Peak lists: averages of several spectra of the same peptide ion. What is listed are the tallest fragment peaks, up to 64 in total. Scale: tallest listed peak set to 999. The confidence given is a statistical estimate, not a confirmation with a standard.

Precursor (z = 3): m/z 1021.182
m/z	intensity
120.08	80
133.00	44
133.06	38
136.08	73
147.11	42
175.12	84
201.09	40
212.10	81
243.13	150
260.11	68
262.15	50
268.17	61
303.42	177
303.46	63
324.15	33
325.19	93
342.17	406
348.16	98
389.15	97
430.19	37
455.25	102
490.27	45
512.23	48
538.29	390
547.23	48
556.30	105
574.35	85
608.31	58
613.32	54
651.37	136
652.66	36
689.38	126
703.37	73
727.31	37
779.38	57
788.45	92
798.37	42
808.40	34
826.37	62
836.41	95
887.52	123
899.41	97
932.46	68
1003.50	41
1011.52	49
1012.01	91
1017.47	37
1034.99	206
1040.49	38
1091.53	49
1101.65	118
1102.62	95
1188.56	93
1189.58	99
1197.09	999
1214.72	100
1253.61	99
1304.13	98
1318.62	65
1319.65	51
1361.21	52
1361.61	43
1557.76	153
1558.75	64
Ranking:
1. (ac)-DIALTIPNLPADEVPVGKDENDNVEVSR 90%
Modified residues: acetylation on the N-terminus
Calculated mass: 3060.5251 Da
Bond coverage: 13 of 27
Protein's organism: Escherichia coli
Residues the ladder does not order: D1-A3, P7-N8, P10-V14, P15-V16, G17-E20, N21-D22, N23-V24, E25-V26
Annotation: y1+ (175.12), int(PN) (212.10), a2+ (243.13), y2+ (262.15), b3-H2O+ (324.15), int(IPN) (325.19), b3+ (342.17), int(GKDE) (430.19), b4+ (455.25), y4+ (490.27), int(PADEV) (512.23), b5-H2O+ (538.29), b5+ (556.30), int(PNLPAD) (608.31), b6-H2O+ (651.37), y6+ (703.37), y14++ (779.38), y8+ (932.46), y19++ (1034.99), y20++ (1091.53), y22-NH3++ (1188.56), y22++ (1197.09), y23++ (1253.61), y24++ (1304.13), y12+ (1361.61), y14+ (1557.76), y14+ 13C (1558.75)

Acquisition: organism=Escherichia coli. Fragmentation: HCD.